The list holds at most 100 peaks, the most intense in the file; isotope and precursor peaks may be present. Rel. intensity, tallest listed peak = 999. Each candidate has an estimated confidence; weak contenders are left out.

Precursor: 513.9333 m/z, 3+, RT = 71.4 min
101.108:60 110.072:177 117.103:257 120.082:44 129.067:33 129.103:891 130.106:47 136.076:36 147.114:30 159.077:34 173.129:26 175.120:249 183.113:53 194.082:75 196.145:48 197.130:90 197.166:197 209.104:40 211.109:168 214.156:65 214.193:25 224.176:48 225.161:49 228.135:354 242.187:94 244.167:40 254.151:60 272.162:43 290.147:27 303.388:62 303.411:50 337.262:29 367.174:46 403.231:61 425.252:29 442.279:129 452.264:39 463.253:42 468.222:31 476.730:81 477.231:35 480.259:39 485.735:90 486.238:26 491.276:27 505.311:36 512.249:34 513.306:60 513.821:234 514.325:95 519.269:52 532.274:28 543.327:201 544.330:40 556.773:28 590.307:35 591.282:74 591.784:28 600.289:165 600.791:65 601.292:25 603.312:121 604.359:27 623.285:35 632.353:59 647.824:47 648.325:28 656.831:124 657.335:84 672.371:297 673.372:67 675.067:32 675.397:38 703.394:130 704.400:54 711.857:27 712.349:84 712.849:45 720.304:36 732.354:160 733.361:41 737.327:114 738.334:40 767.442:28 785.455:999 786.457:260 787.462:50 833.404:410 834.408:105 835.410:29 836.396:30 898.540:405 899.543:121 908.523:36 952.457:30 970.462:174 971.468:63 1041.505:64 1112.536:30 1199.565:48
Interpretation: VQISAAHTEAEIDR
Posterior probability: 99%
Elemental formula: C64H106N20O24 | Theoretical neutral mass: 1538.7689 Da | Precursor error: +6.0 ppm | Explained intensity: 36% | Backbone bonds with an ion: 12 of 13 | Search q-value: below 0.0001 | Protein: 2-amino-3-ketobutyrate coenzyme A ligase, mitochondrial (Gcat, Q9VTN9) | Protein positions: 388-401 | Residues whose order the peaks leave open: V1-Q2
Annotated peaks:
m/z 833.404: y(7)
m/z 228.135: b(2)
m/z 175.120: y(1)
m/z 110.072: imm. H
m/z 970.462: y(8)
m/z 211.109: b(2)-NH3
m/z 600.289: y(11) 2+
m/z 732.354: y(6)
m/z 656.831: y(12) 2+
m/z 603.312: y(5)
m/z 834.408: y(7) isotope
m/z 485.735: y(8) 2+
m/z 657.335: y(12) 2+ isotope
m/z 712.349: y(13)-NH3 2+
m/z 476.730: y(8)-H2O 2+
m/z 591.282: y(11)-H2O 2+
m/z 600.791: y(11) 2+ isotope
m/z 1041.505: y(9)
m/z 971.468: y(8) isotope
m/z 403.231: y(3)
m/z 254.151: ISA-H2O internal
m/z 1199.565: y(11)
m/z 647.824: y(12)-H2O 2+
m/z 367.174: SAAH internal
m/z 712.849: y(13)-NH3 2+ isotope
m/z 272.162: ISA internal
m/z 733.361: y(6) isotope
m/z 477.231: y(8)-H2O 2+ isotope
m/z 512.249: y(9)-H2O 2+
m/z 952.457: y(8)-H2O
m/z 1112.536: y(10)
m/z 835.410: y(7) 2nd isotope
m/z 648.325: y(12)-H2O 2+ isotope
m/z 591.784: y(11)-H2O 2+ isotope
m/z 556.773: y(10) 2+
m/z 532.274: y(4)
m/z 711.857: y(13)-H2O 2+
m/z 290.147: y(2)
m/z 486.238: y(8) 2+ isotope
m/z 601.292: y(11) 2+ 2nd isotope
Probable co-eluting peptide: KILETPGLR, 2+, precursor 513.82. Ions: b(2) 242.187, y(4) 442.279, y(5) 543.327, y(6) 672.371, y(7) 785.455, y(8) 898.540

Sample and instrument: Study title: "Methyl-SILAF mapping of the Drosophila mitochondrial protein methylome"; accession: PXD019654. Species of origin: Drosophila melanogaster. enzyme=trypsin. Fragmentation by HCD.